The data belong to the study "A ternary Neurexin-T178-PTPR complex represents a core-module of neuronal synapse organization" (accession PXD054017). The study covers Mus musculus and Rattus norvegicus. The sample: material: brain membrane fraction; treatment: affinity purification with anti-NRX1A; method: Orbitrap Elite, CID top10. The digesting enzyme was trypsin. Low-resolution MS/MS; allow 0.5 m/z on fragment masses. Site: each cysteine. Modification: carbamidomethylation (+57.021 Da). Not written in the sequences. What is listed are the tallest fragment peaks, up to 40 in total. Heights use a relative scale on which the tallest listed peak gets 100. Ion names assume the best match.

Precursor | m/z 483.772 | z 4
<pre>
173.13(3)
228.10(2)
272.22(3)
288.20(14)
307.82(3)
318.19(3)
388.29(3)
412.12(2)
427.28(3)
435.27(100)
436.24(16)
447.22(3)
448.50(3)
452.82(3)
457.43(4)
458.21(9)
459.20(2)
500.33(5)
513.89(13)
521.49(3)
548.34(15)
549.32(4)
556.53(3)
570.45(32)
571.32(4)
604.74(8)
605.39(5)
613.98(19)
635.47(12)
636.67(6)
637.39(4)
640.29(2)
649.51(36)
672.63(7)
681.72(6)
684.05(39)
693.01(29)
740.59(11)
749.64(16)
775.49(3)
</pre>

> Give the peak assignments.
y2 +LR = 288.20, y3 +F = 435.27, y4 +L = 548.34, y5 +S = 635.47, y5^2 = 318.19, b4 = 458.21, b8^2 = 457.43, b9^2 +L = 513.89, b10^2 +I = 570.45, b11^2 +S = 613.98, b12^2 +A = 649.51, b13^2 +S = 693.01, b14^2 +L = 749.64, y7-18 = 775.49, b11-18^2 = 604.74, b13-18^2 = 684.05, b14-18^2 = 740.59, y3 13C = 436.24, b4 13C = 459.20, y4 13C = 549.32

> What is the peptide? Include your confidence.
GREDIADRLISASLFLR 0.99

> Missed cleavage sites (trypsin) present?
The peptide has 2, after R2 and R8.

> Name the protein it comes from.
Ras/Rap GTPase-activating protein SynGAP (Syngap1, F6SEU4, Mus musculus), residues 580 to 596 (shared; other genes: 1).

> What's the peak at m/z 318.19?
m/z 318.19 corresponds to y5^2, i.e. the last 5 residues (SLFLR), charge 2+.